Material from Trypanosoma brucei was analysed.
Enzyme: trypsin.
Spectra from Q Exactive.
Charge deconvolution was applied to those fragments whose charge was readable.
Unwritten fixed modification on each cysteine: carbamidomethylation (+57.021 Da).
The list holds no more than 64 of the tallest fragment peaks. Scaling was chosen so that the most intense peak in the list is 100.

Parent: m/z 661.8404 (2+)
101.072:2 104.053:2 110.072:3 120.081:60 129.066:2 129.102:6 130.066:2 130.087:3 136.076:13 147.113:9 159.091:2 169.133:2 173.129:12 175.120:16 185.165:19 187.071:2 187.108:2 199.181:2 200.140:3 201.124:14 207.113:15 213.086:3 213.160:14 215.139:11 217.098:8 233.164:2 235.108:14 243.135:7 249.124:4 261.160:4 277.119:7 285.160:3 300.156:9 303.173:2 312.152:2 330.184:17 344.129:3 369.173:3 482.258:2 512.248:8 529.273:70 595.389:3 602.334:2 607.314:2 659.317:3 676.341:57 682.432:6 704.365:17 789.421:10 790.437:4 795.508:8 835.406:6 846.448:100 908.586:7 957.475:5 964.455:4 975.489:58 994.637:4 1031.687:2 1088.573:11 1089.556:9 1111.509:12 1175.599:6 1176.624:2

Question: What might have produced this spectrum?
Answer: FSLEGLFPQER
Posterior probability: 0.99

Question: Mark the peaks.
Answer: y1 = 175.120, y4 = 529.273, y5 = 676.341, y6 = 789.421, y7 = 846.448, y8 = 975.489, y9 = 1088.573, y10 = 1175.599, b2 = 235.108, y4-NH3 = 512.248, y5-NH3 = 659.317, y8-H2O = 957.475, b2-H2O = 217.098, b3-H2O = 330.184, a2 = 207.113, internal SL-CO = 173.129, internal EG = 187.071, internal SL = 201.124, internal LE-CO = 215.139, internal LF-CO = 233.164, internal LE = 243.135, internal LF = 261.160, internal LEG = 300.156, Imm-Q = 101.072, Imm-F = 120.081

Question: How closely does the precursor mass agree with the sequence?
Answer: The theoretical m/z is 661.8406, which gives an error of -0.3 ppm.

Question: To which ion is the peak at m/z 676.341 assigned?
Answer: That peak, m/z 676.341, is y5: the last 5 residues (FPQER), charge 1+.

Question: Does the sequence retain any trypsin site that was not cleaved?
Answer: Missed cleavages: none.

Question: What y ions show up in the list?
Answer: y1, y4, y5, y6, y7, y8, y9 and y10.